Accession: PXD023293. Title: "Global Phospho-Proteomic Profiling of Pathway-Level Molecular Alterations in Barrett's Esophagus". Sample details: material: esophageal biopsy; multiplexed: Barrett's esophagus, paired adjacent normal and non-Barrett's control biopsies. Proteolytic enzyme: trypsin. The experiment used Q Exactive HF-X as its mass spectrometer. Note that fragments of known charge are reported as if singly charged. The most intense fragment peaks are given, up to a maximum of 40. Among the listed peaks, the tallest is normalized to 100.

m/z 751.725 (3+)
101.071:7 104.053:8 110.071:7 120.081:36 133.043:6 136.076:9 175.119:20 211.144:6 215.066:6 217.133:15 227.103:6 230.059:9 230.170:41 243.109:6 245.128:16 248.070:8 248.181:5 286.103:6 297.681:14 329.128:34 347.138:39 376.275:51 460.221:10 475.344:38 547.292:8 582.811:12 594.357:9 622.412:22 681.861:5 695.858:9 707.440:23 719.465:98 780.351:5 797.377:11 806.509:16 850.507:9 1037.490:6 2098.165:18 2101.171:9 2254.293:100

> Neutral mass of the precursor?
The value is 2252.153 Da, the product of (m/z − 1.00728) and 3.

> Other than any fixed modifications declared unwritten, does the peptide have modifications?
Yes, the peptide carries carbamidomethylation on C1 and a TMT 6/10/11-plex tag on K17.

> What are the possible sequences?
1) C[+57.0215]SVLPLSQNQEFMPFVK[+229.1629] (prob. 99%)

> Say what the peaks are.
Imm-Q 101.071, Imm-M 104.053, Imm-F 120.081, a1 133.043, int LP 211.144, int PF-CO 217.133, b2-H2O 230.059, whole tag 230.170, int QN 243.109, int PF 245.128, b2 248.070, b3-H2O 329.128, b3 347.138, y1 376.275, b4 460.221, y2 475.344, y3 622.412, y4 719.465, y5 850.507

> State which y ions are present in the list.
y1, y2, y3, y4 and y5.

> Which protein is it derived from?
Glycine--tRNA ligase (GARS1, P41250), residues 616 to 632.